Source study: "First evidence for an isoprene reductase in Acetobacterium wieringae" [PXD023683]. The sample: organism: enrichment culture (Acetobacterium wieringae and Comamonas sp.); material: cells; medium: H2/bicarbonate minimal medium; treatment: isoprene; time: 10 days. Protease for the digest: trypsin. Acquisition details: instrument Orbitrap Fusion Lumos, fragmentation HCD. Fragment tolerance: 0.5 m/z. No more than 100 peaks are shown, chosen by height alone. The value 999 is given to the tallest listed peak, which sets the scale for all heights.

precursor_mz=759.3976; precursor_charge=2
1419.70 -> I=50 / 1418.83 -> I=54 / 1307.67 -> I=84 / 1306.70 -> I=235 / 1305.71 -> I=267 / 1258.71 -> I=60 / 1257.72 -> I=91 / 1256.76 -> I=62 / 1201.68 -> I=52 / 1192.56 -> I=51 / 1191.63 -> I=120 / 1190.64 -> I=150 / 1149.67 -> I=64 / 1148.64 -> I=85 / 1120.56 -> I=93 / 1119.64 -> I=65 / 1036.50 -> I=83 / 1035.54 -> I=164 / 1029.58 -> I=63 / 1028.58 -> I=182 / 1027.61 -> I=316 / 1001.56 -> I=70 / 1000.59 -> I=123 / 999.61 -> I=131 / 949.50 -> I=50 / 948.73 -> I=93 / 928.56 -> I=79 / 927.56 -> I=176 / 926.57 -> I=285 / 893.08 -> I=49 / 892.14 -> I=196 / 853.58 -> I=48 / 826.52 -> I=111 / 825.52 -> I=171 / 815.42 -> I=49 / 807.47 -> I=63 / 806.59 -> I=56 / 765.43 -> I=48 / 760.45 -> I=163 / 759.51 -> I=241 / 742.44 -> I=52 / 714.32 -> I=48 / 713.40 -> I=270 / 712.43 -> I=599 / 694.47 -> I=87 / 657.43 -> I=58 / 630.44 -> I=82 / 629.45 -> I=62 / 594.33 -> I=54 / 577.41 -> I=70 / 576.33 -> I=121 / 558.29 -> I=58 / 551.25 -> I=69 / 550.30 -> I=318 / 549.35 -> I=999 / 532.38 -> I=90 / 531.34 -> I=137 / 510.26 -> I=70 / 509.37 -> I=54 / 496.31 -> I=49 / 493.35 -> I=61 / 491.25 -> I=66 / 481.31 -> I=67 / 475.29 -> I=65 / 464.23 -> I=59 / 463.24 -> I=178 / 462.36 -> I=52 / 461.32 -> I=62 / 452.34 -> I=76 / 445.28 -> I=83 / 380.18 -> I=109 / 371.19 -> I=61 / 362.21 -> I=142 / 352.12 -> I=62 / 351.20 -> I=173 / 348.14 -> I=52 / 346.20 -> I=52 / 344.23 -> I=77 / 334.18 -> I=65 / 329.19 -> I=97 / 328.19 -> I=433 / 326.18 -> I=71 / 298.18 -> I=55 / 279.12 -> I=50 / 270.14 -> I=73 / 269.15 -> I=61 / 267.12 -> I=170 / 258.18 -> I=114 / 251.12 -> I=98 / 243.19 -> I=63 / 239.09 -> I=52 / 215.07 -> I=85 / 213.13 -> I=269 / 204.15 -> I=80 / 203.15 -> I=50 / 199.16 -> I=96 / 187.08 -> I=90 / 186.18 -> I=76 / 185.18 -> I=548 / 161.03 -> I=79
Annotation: a(2) at 185.18, y(2)-NH3 at 187.08, y(2) at 204.15, b(2) at 213.13, b(3) at 328.19, y(3)-NH3 at 334.18, y(3) at 351.20, y(4) at 452.34, a(4) at 463.24, b(4) at 491.25, y(5)-H2O at 531.34, y(5) at 549.35, y(5) isotope at 550.30, y(6)-H2O at 694.47, y(6) at 712.43, y(6) isotope at 713.40, b(7) at 806.59, y(7)-H2O at 807.47, y(7) at 825.52, y(7) isotope at 826.52, y(8) at 926.57, y(8) isotope at 927.56, y(9) at 1027.61, y(9) isotope at 1028.58, y(10) at 1190.64, y(10) isotope at 1191.63, y(11) at 1305.71, y(11) isotope at 1306.70, y(12) at 1418.83, y(12) isotope at 1419.70
Best candidate: VLDYTTIYPTFGK, 99%
Formula: C73H108N14O21
Monoisotopic mass: 1516.7813 Da
Cleavages seen: 11 of 12
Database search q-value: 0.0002
Neutral mass: 1516.781 Da